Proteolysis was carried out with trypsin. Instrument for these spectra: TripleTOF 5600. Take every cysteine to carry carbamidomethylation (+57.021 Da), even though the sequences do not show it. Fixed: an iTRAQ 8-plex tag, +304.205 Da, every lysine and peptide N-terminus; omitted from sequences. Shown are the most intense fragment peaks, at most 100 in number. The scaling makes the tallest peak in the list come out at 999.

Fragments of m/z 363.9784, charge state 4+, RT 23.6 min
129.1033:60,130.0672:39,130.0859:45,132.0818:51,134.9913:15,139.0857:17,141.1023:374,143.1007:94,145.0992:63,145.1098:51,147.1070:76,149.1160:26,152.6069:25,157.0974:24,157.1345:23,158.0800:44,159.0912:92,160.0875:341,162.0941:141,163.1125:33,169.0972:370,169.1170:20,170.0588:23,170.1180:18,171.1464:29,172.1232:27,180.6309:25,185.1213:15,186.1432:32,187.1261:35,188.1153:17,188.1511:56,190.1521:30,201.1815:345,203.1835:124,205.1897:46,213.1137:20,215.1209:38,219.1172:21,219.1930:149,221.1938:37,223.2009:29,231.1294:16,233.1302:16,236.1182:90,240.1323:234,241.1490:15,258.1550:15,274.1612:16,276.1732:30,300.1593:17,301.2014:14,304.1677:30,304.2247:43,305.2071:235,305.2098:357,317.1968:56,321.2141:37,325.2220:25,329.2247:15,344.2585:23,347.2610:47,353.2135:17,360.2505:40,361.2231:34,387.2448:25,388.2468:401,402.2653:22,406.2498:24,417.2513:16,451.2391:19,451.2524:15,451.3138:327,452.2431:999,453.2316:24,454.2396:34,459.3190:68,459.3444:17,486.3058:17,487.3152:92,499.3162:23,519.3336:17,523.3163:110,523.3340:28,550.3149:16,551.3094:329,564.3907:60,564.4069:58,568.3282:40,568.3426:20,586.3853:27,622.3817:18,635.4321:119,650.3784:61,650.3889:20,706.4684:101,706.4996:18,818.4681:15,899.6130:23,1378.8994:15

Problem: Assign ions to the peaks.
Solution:
mz,ion
451.3138,y1
564.3907,y2
635.4321,y3
706.4684,y4
402.2653,y5++
452.2431,b1
551.3094,b2
650.3784,b3
818.4681,b5
487.3152,b2-CH4SO
586.3853,b3-CH4SO
523.3163,a2
622.3817,a3
240.1323,int. PAA
353.2135,int. PAAL
305.2098,tag ion

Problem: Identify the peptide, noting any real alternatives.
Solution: M[Oxidation]VVPAALK
Confidence in the match: 99%

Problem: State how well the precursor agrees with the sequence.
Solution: The error is -10.3 ppm, given a calculated m/z of 363.9822.

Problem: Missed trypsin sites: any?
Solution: No missed sites.